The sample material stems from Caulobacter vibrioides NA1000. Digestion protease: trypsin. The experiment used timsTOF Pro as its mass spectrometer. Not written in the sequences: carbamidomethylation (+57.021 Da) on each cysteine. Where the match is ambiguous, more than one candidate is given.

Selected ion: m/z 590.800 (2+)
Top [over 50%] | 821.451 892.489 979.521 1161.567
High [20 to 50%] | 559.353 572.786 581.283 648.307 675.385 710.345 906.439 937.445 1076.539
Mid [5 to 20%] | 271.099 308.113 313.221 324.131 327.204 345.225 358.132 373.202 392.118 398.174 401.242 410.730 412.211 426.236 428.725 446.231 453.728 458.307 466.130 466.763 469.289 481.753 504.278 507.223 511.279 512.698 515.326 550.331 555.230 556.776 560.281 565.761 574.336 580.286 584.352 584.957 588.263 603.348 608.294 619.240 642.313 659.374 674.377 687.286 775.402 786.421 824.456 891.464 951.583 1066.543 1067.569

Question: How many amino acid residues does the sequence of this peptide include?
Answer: Residue count: 11.

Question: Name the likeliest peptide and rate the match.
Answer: NSSAFDTLGLR
Assignment confidence: 0.99

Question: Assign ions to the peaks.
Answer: y3 (345.225); y4 (458.307); y5 (559.353); y6 (674.377); y7 (821.451); y8 (892.489); y9 (979.521); y10 (1066.543); b5 (507.223); y9-NH3++ (481.753); b3-H2O (271.099)

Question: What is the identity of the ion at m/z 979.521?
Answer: The peak at m/z 979.521 belongs to y9, i.e. the last 9 residues (SAFDTLGLR), charge 1+.